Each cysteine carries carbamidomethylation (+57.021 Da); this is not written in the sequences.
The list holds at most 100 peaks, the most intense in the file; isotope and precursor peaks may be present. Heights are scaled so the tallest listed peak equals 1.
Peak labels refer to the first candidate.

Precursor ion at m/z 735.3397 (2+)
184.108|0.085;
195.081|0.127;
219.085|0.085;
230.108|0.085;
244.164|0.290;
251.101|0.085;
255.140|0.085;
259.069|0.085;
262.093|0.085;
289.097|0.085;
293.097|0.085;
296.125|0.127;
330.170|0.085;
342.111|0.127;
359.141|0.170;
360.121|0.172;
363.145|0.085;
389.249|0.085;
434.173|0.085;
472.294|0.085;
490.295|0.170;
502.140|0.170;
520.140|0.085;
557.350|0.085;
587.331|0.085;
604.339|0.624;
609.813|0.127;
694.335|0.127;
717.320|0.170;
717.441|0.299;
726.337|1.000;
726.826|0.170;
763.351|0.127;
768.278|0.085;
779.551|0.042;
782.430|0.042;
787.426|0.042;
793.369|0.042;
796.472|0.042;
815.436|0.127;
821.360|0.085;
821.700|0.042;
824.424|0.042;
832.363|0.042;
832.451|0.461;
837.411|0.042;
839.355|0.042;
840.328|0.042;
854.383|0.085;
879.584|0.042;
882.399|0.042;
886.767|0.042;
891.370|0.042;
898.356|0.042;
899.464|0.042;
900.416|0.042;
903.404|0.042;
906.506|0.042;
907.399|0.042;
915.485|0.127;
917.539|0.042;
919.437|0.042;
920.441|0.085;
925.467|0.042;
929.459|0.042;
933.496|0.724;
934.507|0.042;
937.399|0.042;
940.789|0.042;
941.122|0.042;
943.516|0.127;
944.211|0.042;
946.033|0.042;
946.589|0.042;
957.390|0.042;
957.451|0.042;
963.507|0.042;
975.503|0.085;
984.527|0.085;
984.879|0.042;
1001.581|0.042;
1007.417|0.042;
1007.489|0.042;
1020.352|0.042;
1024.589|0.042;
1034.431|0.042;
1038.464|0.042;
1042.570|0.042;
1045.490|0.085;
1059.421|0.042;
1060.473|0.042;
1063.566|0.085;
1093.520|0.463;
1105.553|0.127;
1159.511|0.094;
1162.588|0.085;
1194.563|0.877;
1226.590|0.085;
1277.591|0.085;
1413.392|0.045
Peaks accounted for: 259.069: b2-NH3 | 359.141: b3-H2O | 360.121: b3-NH3 | 389.249: y3 | 472.294: y4-H2O | 490.295: y4 | 604.339: y5 | 726.337: parent-H2O++ | 726.826: parent-NH3++ | 832.451: y7 | 915.485: y8-H2O | 933.496: y8 | 934.507: y8 13C | 1093.520: y9 | 1194.563: y10
Sequences that fit:
1. QM[Oxidation]TCTDINTLTR (prob. 99%)
Chemical formula: C57H100N18O23S2; Theoretical neutral mass: 1468.6650 Da; Precursor mass error: -0.1 ppm; Intensity explained: 46%; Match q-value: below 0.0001; Precursor neutral mass: 1468.665 Da

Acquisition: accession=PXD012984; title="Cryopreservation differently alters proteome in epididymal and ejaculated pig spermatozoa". This one is from Sus scrofa domesticus. The study compares the proteome of fresh and frozen-thawed boar spermatozoa taken from the cauda epididymis and from the ejaculate of the same boars, which differ in how well they survive freezing. Four sperm sources (fresh and frozen-thawed, epididymal and ejaculated) were quantified by SWATH with three technical replicates each. Recorded for this sample: material: spermatozoa. The proteins underwent trypsin digestion. Tandem mass spectra were obtained on TripleTOF 5600.